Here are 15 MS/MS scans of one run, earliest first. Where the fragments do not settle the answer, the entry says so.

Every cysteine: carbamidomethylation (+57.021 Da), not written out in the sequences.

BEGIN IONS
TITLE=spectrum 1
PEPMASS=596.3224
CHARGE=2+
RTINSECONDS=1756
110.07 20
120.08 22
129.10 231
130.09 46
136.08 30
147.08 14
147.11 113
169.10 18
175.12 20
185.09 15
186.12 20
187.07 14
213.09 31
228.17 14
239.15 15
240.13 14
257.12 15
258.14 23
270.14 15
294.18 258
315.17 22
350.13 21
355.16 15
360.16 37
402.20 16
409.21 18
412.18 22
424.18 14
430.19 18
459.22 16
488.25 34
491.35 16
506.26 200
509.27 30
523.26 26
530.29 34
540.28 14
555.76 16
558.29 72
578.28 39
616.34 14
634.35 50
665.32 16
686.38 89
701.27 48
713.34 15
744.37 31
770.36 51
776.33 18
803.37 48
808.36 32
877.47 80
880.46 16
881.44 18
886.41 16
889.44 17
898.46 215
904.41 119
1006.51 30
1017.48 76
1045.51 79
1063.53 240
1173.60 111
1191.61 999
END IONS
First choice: none found

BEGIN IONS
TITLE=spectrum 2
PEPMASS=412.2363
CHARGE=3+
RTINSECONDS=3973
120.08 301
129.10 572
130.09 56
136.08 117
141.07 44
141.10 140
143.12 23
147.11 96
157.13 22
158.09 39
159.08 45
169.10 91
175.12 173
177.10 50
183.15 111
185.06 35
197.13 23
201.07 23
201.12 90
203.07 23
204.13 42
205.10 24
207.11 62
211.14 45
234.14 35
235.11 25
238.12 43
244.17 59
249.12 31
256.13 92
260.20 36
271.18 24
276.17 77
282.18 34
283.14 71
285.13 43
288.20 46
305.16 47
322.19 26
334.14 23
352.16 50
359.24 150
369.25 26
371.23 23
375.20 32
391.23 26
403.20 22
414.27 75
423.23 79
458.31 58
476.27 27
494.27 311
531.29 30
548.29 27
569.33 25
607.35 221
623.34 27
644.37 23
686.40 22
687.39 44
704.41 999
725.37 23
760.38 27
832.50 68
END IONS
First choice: PASFKPLATFR
Reliability: 99%
Fragment annotation:
120.08 → F immonium
141.07 → internal AS-H2O
141.10 → a2
158.09 → y1-NH3
159.08 → internal AS
169.10 → b2
175.12 → y1
183.15 → internal PL-CO
207.11 → internal SF-CO
211.14 → internal PL
235.11 → internal SF
238.12 → b3-H2O
249.12 → internal TF
256.13 → b3
276.17 → internal FK
282.18 → internal PLA
305.16 → y2-NH3
322.19 → y2
375.20 → a4
403.20 → b4
423.23 → y3
494.27 → y4
531.29 → b5
569.33 → y10^2
607.35 → y5
686.40 → y6-H2O
704.41 → y6
832.50 → y7

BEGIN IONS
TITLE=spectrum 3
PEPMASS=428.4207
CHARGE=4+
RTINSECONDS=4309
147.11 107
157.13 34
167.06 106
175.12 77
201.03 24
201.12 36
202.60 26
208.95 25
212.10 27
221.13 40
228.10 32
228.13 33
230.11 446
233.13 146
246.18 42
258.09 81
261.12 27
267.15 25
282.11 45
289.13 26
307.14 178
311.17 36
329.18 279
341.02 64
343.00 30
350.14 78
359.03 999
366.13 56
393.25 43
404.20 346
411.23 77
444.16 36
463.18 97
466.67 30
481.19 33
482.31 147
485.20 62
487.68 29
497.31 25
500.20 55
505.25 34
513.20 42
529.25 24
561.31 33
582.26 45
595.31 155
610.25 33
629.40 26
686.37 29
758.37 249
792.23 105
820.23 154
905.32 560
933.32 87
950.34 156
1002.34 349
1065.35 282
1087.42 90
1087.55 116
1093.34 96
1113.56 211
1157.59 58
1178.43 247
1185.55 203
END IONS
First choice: GCTFDSGGICLTPCK + a calcium ion in place of two protons (+37.947 Da) (site open)
Reliability: 40%
Fragment annotation:
147.11 → y1
202.60 → y3^2
289.13 → y2-H2O
307.14 → y2
404.20 → y3
505.25 → y4
792.23 → a8
820.23 → b8
905.32 → a9
933.32 → b9
1065.35 → a10
1093.34 → b10

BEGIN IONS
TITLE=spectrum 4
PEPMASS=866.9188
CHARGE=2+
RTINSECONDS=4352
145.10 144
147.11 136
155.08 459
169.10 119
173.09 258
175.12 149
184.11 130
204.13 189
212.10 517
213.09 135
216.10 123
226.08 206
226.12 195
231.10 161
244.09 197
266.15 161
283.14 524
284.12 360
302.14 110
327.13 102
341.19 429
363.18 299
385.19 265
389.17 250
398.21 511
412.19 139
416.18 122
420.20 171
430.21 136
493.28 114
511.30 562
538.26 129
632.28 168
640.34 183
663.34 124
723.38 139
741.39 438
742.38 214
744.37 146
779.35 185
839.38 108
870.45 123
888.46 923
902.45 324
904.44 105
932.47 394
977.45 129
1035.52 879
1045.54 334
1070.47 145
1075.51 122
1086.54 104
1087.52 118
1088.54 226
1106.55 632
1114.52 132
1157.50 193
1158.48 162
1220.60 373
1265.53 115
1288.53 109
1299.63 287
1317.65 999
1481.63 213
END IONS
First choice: ATENPNAFFTELGHGK
Reliability: 99%
Fragment annotation:
145.10 → a2
147.11 → y1
155.08 → b2-H2O
173.09 → b2
184.11 → internal NP-CO
204.13 → y2
212.10 → internal NP
213.09 → internal TE-H2O
216.10 → internal EN-CO
226.08 → internal EN-H2O
231.10 → internal TE
244.09 → internal EN
283.14 → internal PNA
284.12 → b3-H2O
302.14 → b3
341.19 → y3
398.21 → y4
416.18 → b4
430.21 → internal PNAF
511.30 → y5
640.34 → y6
723.38 → y7-H2O
741.39 → y7
870.45 → y8-H2O
888.46 → y8
1035.52 → y9
1088.54 → y10-H2O
1106.55 → y10
1220.60 → y11
1299.63 → y12-H2O
1317.65 → y12

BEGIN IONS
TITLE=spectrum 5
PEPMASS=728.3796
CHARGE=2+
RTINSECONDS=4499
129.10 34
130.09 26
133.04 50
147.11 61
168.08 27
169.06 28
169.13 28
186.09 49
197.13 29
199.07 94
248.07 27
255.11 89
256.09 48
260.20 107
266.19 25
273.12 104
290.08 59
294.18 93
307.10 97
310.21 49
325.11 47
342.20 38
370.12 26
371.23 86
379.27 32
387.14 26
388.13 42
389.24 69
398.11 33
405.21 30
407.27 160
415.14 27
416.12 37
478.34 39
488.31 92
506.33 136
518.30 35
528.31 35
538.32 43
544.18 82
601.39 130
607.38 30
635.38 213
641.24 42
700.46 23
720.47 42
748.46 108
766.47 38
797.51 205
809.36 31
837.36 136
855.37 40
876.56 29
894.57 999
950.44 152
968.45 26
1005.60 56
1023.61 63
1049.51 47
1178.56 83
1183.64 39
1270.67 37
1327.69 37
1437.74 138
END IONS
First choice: QGSCEPPVLVELK
Reliability: 99%
Fragment annotation:
129.10 → y1-H2O
130.09 → y1-NH3
133.04 → C(cam) immonium
147.11 → y1
168.08 → b2-H2O
169.06 → b2-NH3
169.13 → internal PV-CO
186.09 → b2
197.13 → internal PV
248.07 → internal SC
255.11 → b3-H2O
256.09 → b3-NH3
260.20 → y2
273.12 → b3
290.08 → internal CE
294.18 → internal PPV
310.21 → internal PVL
342.20 → internal LVE
371.23 → y3-H2O
389.24 → y3
407.27 → internal PPVL
415.14 → b4-H2O
416.12 → b4-NH3
488.31 → y4
506.33 → internal PPVLV
538.32 → internal PVLVE
544.18 → b5-H2O
601.39 → y5
635.38 → internal PPVLVE
641.24 → b6-H2O
700.46 → y6
797.51 → y7
837.36 → b8-H2O
855.37 → b8
876.56 → y8-H2O
894.57 → y8
950.44 → b9-H2O
968.45 → b9
1005.60 → y9-H2O
1023.61 → y9
1049.51 → b10-H2O
1178.56 → b11-H2O
1183.64 → y10
1270.67 → y11
1327.69 → y12

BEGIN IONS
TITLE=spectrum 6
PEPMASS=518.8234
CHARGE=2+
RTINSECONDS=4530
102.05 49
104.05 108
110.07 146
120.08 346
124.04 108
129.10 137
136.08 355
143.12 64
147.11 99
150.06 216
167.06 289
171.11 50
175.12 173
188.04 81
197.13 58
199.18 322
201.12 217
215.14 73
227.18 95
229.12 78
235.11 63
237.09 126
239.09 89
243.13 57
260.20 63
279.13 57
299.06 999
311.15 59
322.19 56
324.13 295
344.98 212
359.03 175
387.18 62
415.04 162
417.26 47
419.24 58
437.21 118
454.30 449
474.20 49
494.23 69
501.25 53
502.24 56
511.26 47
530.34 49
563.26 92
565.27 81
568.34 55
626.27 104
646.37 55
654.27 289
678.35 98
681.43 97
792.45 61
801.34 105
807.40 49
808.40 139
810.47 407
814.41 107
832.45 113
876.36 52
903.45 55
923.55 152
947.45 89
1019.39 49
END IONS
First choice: LLELNPPLK
Reliability: 99%
Fragment annotation:
102.05 → E immonium
129.10 → y1-H2O
147.11 → y1
199.18 → a2
227.18 → b2
260.20 → y2
454.30 → y4
568.34 → y5
681.43 → y6
810.47 → y7
923.55 → y8

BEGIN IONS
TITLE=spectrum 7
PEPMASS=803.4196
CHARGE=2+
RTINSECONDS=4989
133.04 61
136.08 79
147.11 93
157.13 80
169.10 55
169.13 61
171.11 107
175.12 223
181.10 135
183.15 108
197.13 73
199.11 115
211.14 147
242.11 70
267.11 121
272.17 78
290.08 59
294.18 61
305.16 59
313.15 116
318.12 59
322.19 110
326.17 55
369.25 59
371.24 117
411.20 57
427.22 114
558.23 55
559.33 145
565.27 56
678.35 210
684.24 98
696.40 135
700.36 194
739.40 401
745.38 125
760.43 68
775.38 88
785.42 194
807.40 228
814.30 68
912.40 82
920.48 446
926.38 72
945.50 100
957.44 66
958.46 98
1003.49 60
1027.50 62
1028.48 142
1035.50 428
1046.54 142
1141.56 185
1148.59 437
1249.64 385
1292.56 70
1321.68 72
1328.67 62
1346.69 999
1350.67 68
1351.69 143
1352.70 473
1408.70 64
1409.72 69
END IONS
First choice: MKPTLDLELNEFR
Reliability: 99%
Fragment annotation:
175.12 → y1
305.16 → y2-NH3
322.19 → y2
427.22 → internal PTLD
565.27 → y4
678.35 → y5
807.40 → y6
920.48 → y7
1035.50 → y8
1148.59 → y9
1249.64 → y10
1328.67 → y11-H2O
1346.69 → y11

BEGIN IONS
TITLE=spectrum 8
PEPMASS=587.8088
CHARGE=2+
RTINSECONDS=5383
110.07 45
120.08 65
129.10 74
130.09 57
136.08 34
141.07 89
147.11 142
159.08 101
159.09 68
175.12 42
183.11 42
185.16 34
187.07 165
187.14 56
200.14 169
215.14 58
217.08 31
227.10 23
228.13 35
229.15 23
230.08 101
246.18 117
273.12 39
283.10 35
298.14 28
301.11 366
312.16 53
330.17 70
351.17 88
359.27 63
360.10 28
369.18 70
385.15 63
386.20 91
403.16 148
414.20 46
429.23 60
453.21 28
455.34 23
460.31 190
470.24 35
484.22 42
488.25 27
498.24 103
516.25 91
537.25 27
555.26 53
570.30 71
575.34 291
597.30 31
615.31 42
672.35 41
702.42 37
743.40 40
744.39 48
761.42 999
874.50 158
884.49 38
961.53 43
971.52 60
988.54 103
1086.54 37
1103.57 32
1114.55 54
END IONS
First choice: ADNIWDTLVK
Reliability: 75%
Fragment annotation:
129.10 → y1-H2O
130.09 → y1-NH3
147.11 → y1
159.08 → a2
159.09 → W immonium
187.07 → b2
187.14 → internal TL-CO
200.14 → internal NI-CO
215.14 → internal TL
217.08 → internal DT
228.13 → internal NI
229.15 → y2-NH3
230.08 → internal DN
246.18 → y2
273.12 → a3
283.10 → b3-H2O
301.11 → b3
312.16 → internal DTL-H2O
330.17 → internal DTL
359.27 → y3
385.15 → internal WDT-H2O
386.20 → a4
403.16 → internal WDT
414.20 → b4
429.23 → internal DTLV
460.31 → y4
516.25 → internal IWDT
575.34 → y5
743.40 → y6-H2O
744.39 → y6-NH3
761.42 → y6
874.50 → y7
971.52 → y8-NH3
988.54 → y8
1086.54 → y9-NH3
1103.57 → y9

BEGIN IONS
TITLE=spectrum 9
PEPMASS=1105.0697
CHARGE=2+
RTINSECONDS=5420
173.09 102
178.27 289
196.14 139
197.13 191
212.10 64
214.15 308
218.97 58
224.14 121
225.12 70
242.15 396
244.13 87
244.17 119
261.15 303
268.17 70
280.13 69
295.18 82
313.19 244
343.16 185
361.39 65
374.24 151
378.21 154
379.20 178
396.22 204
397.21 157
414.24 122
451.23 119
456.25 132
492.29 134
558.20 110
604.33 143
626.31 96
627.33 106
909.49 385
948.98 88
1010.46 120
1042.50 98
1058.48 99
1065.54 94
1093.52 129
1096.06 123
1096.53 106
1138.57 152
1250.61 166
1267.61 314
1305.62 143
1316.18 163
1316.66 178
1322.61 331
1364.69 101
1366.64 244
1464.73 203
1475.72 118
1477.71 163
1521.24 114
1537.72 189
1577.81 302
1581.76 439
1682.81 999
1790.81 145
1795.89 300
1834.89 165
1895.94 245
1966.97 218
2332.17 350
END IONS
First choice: QLATITSQVENDGLITELNK, carrying a sodium ion in place of a proton (+21.982 Da) at an undetermined site
Reliability: 90%
Fragment annotation:
173.09 → internal AT
214.15 → a2
224.14 → b2-H2O
225.12 → b2-NH3
242.15 → b2
244.13 → y2-NH3
261.15 → y2
295.18 → b3-H2O
313.19 → b3
343.16 → internal VEN
374.24 → y3
396.22 → b4-H2O
397.21 → b4-NH3
414.24 → b4
626.31 → y5
909.49 → y8
948.98 → y17^2
1096.06 → p-H2O^2
1138.57 → y10
1250.61 → y11-NH3
1267.61 → y11
1477.71 → y13-NH3
1581.76 → y14
1682.81 → y15
1795.89 → y16

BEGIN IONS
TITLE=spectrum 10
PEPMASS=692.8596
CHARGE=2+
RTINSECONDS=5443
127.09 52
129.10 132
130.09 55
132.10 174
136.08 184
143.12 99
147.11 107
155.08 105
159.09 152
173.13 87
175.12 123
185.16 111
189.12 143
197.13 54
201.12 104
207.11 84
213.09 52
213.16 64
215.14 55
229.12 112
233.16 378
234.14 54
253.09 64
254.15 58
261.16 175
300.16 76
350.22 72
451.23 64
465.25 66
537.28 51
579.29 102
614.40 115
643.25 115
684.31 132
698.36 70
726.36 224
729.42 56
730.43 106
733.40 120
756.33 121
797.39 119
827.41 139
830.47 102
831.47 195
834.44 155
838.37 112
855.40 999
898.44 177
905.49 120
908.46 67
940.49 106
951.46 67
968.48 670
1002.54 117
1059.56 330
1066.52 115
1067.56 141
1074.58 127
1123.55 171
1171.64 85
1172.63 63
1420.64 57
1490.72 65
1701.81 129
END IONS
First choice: VIHDNFEIVEGL
Reliability: 99%
Fragment annotation:
132.10 → y1
185.16 → a2
189.12 → y2
213.16 → b2
300.16 → y3-H2O
350.22 → b3
465.25 → b4
579.29 → b5
698.36 → a6
726.36 → b6
827.41 → a7
838.37 → b7-NH3
855.40 → b7
940.49 → a8
951.46 → b8-NH3
968.48 → b8
1067.56 → b9

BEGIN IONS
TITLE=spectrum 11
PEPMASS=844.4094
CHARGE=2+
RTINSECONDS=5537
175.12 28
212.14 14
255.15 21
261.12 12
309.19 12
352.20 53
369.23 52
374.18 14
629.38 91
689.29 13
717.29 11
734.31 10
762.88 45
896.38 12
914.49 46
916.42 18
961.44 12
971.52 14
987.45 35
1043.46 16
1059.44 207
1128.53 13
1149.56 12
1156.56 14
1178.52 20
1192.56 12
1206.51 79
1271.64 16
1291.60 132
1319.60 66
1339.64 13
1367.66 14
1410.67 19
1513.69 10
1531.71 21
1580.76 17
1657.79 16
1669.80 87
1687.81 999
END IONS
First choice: YPAFSENIDFIPPR with a sodium ion in place of a proton (+21.982 Da) (unlocalised)
Reliability: 90%
Fragment annotation:
175.12 → y1
255.15 → y2-NH3
261.12 → b2
352.20 → y3-NH3
369.23 → y3
629.38 → y5
689.29 → a6
717.29 → b6
762.88 → y13^2
971.52 → y8
1059.44 → b9
1178.52 → a10
1192.56 → y10-NH3
1206.51 → b10
1291.60 → a11
1319.60 → b11
1339.64 → y11-NH3
1410.67 → y12-NH3
1513.69 → b13
1687.81 → p

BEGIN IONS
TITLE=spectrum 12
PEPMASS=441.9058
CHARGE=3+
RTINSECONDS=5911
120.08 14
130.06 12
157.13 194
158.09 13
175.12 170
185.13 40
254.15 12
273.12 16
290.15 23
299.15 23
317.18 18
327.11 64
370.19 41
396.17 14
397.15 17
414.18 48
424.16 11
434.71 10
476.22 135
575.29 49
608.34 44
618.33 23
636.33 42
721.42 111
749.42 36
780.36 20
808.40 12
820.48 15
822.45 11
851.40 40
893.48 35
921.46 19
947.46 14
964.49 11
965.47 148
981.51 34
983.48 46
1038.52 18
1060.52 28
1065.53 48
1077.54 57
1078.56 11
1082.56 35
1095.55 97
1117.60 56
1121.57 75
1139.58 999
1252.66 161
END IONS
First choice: not identified

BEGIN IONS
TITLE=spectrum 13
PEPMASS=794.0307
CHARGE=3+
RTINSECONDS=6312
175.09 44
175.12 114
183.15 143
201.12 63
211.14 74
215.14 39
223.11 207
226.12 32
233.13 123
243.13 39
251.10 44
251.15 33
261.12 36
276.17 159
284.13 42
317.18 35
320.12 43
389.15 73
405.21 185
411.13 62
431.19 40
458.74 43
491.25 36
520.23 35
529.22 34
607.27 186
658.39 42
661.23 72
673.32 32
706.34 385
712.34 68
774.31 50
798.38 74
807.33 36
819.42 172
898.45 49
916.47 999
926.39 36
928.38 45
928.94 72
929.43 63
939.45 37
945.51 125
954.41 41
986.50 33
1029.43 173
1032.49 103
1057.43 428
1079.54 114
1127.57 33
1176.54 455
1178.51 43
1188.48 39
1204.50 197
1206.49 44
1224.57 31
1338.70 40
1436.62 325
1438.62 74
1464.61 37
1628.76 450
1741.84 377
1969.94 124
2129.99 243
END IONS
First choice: SYCLDIPGEFPYPIVSDETR + a sodium ion in place of a proton (+21.982 Da) (site open)
Reliability: 90%
Fragment annotation:
175.12 → y1
183.15 → internal IP-CO
211.14 → internal IP
223.11 → a2
233.13 → internal PY-CO
251.10 → b2
261.12 → internal PY
276.17 → y2
389.15 → internal CLD
405.21 → y3
411.13 → b3
458.74 → y8^2
520.23 → y4
607.27 → y5
706.34 → y6
819.42 → y7
916.47 → y8
928.94 → y16^2
1029.43 → a9
1057.43 → b9
1079.54 → y9
1204.50 → b10
1436.62 → a12
1464.61 → b12
1628.76 → y14
1741.84 → y15
1969.94 → y17
2129.99 → y18

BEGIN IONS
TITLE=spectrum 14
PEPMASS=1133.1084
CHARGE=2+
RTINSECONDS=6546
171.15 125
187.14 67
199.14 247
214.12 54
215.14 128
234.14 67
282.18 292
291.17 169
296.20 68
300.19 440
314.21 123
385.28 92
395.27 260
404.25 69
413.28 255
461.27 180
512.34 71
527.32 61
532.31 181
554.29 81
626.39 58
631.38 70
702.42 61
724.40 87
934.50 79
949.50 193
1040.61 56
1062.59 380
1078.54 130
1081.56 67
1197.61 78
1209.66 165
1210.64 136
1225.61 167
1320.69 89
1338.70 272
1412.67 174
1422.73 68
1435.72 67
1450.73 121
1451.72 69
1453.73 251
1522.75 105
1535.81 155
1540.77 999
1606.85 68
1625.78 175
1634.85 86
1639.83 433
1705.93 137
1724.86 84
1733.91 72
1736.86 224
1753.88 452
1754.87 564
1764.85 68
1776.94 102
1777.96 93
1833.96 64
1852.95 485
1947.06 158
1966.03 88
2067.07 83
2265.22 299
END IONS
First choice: VVTLVNVSDEFPQIAVAGLGSK with a sodium ion in place of a proton (+21.982 Da); the site is not settled
Reliability: 90%
Fragment annotation:
171.15 → a2
187.14 → internal TL-CO
199.14 → b2
214.12 → internal VN
215.14 → internal TL
234.14 → y2
282.18 → b3-H2O
291.17 → y3
296.20 → internal VTL-H2O
300.19 → b3
314.21 → internal VTL
385.28 → a4
395.27 → b4-H2O
404.25 → y4
413.28 → b4
461.27 → y5
512.34 → b5
532.31 → y6
626.39 → b6
631.38 → y7
702.42 → y8
949.50 → b9
1040.61 → y11
1078.54 → b10
1197.61 → a11
1225.61 → b11
1435.72 → y14-H2O
1453.73 → y14
1522.75 → y15-H2O
1540.77 → y15
1606.85 → a15
1634.85 → b15
1639.83 → y16
1733.91 → b16
1736.86 → y17-NH3
1753.88 → y17
1754.87 → y17+i
1852.95 → y18
1966.03 → y19
2067.07 → y20
2265.22 → p

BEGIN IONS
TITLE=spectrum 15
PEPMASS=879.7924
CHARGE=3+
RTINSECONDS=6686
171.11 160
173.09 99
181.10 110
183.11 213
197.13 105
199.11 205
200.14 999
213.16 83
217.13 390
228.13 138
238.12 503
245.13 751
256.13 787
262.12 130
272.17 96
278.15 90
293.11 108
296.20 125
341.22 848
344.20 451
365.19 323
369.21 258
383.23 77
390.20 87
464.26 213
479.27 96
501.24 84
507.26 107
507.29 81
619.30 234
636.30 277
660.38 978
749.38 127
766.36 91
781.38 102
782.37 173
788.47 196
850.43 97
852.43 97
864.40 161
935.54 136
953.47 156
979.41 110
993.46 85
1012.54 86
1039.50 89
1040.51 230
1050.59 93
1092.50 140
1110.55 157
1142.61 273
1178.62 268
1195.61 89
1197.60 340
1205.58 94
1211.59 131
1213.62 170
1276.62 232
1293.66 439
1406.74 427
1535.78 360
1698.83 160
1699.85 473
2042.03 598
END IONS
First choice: NLPTGIPFVYELDENFKPVVSMK
Reliability: 99%
Fragment annotation:
200.14 → a2
228.13 → b2
238.12 → internal PTG-H2O
256.13 → internal PTG
278.15 → y2
296.20 → internal PVV
344.20 → internal PFV
365.19 → y3
369.21 → internal LPTG
383.23 → internal PVVS
464.26 → y4
507.26 → internal PFVY
636.30 → internal PFVYE
660.38 → y6
749.38 → internal PFVYEL
788.47 → y7
935.54 → y8
1178.62 → y10
1213.62 → b11-H2O
1276.62 → y11-NH3
1293.66 → y11
1406.74 → y12
1535.78 → y13
1698.83 → y14
2042.03 → y17

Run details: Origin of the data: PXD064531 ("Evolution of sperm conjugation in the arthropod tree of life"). Sample conditions: organism: Cuerna striata; material: spermatostyles (pooled from several males); extract: SDS-PAGE gel slice, in-gel tryptic digest; fraction: gel slice 4. The protein sample was treated with trypsin for digestion. The data come from Orbitrap Fusion Lumos.